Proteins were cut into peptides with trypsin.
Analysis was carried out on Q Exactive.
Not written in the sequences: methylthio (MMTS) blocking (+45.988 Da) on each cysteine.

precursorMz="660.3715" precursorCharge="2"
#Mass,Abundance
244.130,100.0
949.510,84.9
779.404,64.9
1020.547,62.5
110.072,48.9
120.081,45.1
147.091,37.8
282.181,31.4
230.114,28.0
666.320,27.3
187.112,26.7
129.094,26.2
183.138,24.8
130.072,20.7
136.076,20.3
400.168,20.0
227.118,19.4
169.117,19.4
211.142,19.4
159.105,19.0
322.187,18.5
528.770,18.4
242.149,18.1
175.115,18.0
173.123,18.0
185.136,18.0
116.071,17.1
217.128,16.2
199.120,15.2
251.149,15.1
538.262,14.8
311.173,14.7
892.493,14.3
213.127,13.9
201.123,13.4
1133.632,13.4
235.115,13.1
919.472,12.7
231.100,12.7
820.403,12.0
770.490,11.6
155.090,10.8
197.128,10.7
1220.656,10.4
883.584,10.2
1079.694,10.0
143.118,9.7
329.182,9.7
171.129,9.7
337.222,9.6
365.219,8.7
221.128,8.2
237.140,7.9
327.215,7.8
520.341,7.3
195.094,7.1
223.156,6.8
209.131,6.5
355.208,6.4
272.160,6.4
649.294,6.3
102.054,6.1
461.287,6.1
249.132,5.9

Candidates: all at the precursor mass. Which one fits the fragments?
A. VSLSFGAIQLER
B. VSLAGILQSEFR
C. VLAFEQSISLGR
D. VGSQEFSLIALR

B; VSLAGILQSEFR.

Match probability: 99%
Ions assigned: Imm-E = 102.054 | Imm-F = 120.081 | internal LAG = 242.149 | internal SLA = 272.160 | b(3)-H2O = 282.181 | internal LQS-H2O = 311.173 | y(2) = 322.187 | internal LQS = 329.182 | y(4) = 538.262 | y(5)-NH3 = 649.294 | y(5) = 666.320 | y(6) = 779.404 | y(7) = 892.493 | y(8) = 949.510 | y(9) = 1020.547 | y(10) = 1133.632 | y(11) = 1220.656